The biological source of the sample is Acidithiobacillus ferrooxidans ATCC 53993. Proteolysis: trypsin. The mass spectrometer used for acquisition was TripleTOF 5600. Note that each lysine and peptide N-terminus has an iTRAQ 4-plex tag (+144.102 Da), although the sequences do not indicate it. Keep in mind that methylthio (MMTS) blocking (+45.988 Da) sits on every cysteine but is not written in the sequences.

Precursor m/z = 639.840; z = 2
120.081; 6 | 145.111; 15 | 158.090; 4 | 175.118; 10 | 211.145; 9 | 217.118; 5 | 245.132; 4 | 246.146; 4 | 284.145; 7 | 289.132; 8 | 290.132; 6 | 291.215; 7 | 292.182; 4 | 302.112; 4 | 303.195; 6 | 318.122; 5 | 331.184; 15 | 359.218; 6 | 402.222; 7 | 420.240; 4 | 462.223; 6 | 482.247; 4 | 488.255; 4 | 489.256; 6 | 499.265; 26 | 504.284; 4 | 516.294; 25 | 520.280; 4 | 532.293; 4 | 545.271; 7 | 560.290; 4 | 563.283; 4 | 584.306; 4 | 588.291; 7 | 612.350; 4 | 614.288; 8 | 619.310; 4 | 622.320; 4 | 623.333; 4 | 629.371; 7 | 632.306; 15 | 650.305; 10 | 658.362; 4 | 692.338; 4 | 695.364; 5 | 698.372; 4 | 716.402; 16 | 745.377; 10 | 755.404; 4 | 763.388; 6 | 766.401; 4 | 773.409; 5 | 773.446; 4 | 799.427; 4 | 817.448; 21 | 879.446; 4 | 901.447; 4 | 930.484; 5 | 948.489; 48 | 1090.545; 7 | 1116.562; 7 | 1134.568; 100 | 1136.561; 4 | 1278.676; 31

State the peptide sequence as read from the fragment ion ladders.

A neutral mass of 1277.665 Da follows from the precursor at m/z 639.840 with charge 2+.

y series from the C-terminal end, starting value H2O + H+ (19.018):
y1 175.118: +156.100 = R
y 516.294: +341.176 = a gap of unknown composition
y 629.371: +113.077 = L/I
y 716.402: +87.031 = S
y 817.448: +101.046 = T
y 948.489: +131.041 = M
MH+ exceeds the last y ion by 330.18, corresponding to W with the terminal +144.10

Take a proton (1.007) as the start and read the b series from the N-terminus:
b1 331.184: +330.177 = W with the terminal +144.10
b2 462.223: +131.039 = M
b4 650.305: +188.082 = a gap that fits S + T (order open)
b5 763.388: +113.083 = L/I

These singly charged ions give only part of the sequence: WMTSL{341.176}R. L is written for L/I.

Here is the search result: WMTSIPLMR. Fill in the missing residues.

The gap of 341.176 is PLM, calculated 341.177.
The whole peptide comes to 1277.675 Da, against 1277.665 measured.

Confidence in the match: secure
Peaks accounted for:
175.118 → y(1) +R
516.294 → y(4) +PLM
629.371 → y(5) +I
716.402 → y(6) +S
817.448 → y(7) +T
948.489 → y(8) +M
331.184 → b(1) +W
462.223 → b(2) +M
650.305 → b(4) +TS
763.388 → b(5) +I
158.090 → y(1)-NH3
289.132 → y(2)-NH3
499.265 → y(4)-NH3
612.350 → y(5)-NH3
799.427 → y(7)-H2O
930.484 → y(8)-H2O
545.271 → b(3)-H2O
745.377 → b(5)-H2O
303.195 → a(1)